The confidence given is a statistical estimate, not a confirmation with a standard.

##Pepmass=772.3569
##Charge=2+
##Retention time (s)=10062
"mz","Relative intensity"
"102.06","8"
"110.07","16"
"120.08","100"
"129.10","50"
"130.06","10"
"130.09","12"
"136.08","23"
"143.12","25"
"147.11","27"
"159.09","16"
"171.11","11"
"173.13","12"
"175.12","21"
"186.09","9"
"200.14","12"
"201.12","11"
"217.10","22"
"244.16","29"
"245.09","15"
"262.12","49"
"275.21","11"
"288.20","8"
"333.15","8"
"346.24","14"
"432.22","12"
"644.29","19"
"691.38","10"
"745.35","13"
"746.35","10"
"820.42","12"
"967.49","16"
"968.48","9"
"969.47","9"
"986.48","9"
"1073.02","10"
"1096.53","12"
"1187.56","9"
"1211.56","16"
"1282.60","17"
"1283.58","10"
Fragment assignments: {"y1 +K": 147.11, "y2 +K": 275.21, "y3 +A": 346.24, "y6 +DMV": 691.38, "y7 +E": 820.42, "y8 +F": 967.49, "y9 +E": 1096.53, "y10 +D": 1211.56, "y11 +A": 1282.60, "b2 +FN": 262.12, "b3 +A": 333.15, "y1-H2O": 129.10, "y1-NH3": 130.09, "b2-NH3": 245.09, "VA-CO internal": 143.12, "VA internal": 171.11, "NA internal": 186.09, "AK internal": 200.14, "imm(E)": 102.06, "imm(F)": 120.08}
Suggested sequence: FNADEFEDMVAKK (prob. 99%)
Theoretical neutral mass: 1542.7024 Da
Protein's organism: Homo sapiens
Neutral mass: 1542.699 Da
Residues whose order the peaks leave open: F1-N2, D8-V10

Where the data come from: The analysed material came from Homo sapiens. Recorded for this sample: material: ejaculated spermatozoa. Cleaved with trypsin. MS/MS fragmentation: HCD.